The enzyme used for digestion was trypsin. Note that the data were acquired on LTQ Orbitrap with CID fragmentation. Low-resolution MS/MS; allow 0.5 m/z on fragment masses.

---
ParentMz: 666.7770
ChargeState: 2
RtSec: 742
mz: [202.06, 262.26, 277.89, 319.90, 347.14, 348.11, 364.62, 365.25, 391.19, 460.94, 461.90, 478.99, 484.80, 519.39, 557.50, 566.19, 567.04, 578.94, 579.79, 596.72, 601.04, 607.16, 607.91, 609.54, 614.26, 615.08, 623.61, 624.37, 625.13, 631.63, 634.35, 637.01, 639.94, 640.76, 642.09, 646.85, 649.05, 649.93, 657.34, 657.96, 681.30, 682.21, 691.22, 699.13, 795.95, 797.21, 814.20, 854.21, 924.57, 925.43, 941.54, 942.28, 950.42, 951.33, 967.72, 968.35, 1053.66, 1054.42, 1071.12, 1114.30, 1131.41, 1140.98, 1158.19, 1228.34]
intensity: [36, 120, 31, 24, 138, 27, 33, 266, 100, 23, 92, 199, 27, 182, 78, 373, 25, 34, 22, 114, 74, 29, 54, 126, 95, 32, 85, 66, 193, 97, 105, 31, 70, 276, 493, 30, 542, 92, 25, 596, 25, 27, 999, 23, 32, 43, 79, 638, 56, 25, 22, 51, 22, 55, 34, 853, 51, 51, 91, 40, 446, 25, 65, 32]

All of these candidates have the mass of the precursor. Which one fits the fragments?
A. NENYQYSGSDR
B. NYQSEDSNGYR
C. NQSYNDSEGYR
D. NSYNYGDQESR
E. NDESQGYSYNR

Pick D, NSYNYGDQESR.

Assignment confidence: high, 99%
Identified fragments: b2 at 202.06, y2 at 262.26, b3-H2O at 347.14, b3 at 365.25, y3 at 391.19, b4-NH3 at 461.90, b4 at 478.99, y8^2 at 484.80, y4 at 519.39, y9^2 at 566.19, y10^2 at 609.54, a5 at 614.26, b5-NH3 at 625.13, y5 at 634.35, b5 at 642.09, precursor-H2O^2 at 657.96, b6-H2O at 681.30, b6-NH3 at 682.21, y6 at 691.22, b6 at 699.13, b7-NH3 at 797.21, b7 at 814.20, y7 at 854.21, b8 at 942.28, y8-H2O at 950.42, y8-NH3 at 951.33, y8 at 968.35, b9 at 1071.12, y9-NH3 at 1114.30, y9 at 1131.41, b10 at 1158.19